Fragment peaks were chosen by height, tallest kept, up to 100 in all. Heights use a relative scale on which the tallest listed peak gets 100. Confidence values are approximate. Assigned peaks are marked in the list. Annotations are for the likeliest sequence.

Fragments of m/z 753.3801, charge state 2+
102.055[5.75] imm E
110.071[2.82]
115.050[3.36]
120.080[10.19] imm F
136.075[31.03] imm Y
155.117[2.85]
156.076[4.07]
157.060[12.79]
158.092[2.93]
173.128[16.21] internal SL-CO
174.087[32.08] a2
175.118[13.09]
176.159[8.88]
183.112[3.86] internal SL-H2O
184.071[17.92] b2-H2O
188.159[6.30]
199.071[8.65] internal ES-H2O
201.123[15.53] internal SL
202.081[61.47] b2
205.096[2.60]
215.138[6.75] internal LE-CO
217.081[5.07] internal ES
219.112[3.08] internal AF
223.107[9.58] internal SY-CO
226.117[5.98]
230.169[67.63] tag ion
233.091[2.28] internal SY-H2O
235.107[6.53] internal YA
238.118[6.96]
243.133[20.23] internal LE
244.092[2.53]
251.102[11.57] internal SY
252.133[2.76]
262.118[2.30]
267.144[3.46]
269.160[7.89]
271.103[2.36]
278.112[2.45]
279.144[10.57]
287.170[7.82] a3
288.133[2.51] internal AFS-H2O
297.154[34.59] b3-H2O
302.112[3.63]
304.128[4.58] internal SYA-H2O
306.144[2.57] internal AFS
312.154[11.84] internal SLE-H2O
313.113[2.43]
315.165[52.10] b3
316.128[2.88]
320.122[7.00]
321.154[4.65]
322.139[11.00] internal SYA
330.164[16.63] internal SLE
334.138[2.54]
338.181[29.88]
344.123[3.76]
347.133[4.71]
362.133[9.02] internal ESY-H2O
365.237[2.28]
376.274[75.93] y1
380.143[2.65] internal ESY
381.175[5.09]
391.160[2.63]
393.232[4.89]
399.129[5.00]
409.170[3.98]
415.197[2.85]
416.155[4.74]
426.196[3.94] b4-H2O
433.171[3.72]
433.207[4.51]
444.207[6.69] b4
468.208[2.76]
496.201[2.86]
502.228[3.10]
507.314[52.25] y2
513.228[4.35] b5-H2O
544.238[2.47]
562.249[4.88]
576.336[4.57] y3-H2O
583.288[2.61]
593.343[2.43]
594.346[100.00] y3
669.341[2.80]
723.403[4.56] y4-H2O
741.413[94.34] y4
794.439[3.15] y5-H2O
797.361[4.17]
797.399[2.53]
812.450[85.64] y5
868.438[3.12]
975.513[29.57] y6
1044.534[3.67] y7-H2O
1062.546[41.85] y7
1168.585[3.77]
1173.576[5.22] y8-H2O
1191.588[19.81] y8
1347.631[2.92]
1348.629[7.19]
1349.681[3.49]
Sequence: NSLESYAFSMK(tmt) (0.99)
Formula: C64[13C]4H105N14[15N]O21S; Explained intensity: 80%; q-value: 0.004; Measured neutral mass: 1504.746 Da

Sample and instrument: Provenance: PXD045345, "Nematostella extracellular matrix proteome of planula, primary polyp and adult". Source organism: Nematostella vectensis. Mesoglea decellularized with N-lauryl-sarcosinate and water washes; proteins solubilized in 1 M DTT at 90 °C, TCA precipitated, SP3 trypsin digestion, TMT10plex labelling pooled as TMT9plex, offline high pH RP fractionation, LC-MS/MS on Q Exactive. Digestion of the proteins employed trypsin. The instrument was Q Exactive.